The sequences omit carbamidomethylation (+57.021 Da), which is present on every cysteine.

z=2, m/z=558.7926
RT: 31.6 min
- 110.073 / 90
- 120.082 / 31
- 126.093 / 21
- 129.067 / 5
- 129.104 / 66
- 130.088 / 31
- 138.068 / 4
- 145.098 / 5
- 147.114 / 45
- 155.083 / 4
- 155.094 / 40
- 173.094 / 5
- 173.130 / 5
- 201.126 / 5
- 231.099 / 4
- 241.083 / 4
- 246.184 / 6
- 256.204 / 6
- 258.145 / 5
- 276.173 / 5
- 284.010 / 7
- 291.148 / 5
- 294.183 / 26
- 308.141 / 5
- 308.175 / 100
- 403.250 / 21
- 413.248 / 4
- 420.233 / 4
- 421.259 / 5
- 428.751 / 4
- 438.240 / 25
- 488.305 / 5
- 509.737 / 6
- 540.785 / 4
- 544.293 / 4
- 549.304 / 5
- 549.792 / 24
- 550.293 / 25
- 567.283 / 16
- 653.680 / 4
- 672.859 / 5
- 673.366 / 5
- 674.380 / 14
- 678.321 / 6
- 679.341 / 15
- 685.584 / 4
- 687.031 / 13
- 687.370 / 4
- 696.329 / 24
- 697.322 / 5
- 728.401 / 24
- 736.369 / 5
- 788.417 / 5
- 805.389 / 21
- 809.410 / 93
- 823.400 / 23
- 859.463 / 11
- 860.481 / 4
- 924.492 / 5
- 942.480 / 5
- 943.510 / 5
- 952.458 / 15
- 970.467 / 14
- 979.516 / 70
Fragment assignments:
147.11 → y1+
294.18 → y2+
438.24 → y4+
567.28 → y5+
696.33 → y6+
809.41 → y7+
308.18 → b2+
421.26 → b3+
550.29 → b4+
679.34 → b5+
736.37 → b6+
823.40 → b7+
970.47 → b8+
129.10 → y1-H2O+
130.09 → y1-NH3+
276.17 → y2-H2O+
420.23 → y4-H2O+
678.32 → y6-H2O+
291.15 → b2-NH3+
403.25 → b3-H2O+
805.39 → b7-H2O+
952.46 → b8-H2O+
942.48 → a8+
549.79 → p-H2O++
110.07 → immonium H
120.08 → immonium F
Proposed peptide: [Acetyl]-HKLEEGSFK
Certainty: strong, 95%
Other possibilities: nothing close
Mods: acetylation on the N-terminus
Chemical formula: C50H77N13O16
Monoisotopic mass: 1115.5611 Da
Source protein: Transcription elongation factor A protein-like 1 (TCEAL1, Q15170)
Measured neutral mass: 1115.571 Da
Residues the ladder does not order: H1-K2

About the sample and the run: The sample is from Homo sapiens. The proteins underwent trypsin digestion. Precursors were fragmented using HCD.